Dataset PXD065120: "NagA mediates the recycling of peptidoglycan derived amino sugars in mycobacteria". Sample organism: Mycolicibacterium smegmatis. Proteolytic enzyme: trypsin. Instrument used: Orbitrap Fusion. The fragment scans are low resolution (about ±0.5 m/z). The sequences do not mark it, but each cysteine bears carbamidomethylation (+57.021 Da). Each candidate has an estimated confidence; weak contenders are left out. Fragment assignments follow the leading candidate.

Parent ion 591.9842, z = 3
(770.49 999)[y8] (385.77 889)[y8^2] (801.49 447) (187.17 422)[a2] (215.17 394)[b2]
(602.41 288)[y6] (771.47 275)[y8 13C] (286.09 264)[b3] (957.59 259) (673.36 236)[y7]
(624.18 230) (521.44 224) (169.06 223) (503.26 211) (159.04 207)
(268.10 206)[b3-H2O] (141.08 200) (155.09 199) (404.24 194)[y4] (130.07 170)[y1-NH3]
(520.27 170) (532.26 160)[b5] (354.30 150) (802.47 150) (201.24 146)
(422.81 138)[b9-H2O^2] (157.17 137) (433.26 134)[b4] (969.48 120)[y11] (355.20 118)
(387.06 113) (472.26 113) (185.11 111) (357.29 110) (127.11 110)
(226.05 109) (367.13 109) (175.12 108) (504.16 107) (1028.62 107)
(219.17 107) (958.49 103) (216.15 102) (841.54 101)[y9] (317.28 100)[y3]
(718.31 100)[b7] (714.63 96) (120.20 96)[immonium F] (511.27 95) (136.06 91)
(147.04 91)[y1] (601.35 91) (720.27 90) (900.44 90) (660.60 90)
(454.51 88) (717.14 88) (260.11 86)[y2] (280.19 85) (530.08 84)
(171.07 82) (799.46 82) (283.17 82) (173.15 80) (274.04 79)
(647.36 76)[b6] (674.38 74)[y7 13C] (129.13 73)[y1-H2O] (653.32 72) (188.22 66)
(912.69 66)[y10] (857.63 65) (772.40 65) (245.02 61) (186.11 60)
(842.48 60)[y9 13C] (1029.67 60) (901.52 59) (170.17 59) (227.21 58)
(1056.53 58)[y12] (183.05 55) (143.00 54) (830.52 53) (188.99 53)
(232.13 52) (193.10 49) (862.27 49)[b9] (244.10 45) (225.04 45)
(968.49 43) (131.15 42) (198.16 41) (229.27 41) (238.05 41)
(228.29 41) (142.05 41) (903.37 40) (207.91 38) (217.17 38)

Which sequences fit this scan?
VDAFVDASGAAPAVVSGIK
Match confidence: very strong

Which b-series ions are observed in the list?
b2, b3, b4, b5, b6, b7 and b9.

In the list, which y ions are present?
y1, y2, y3, y4, y6, y7, y8, y9, y10, y11 and y12.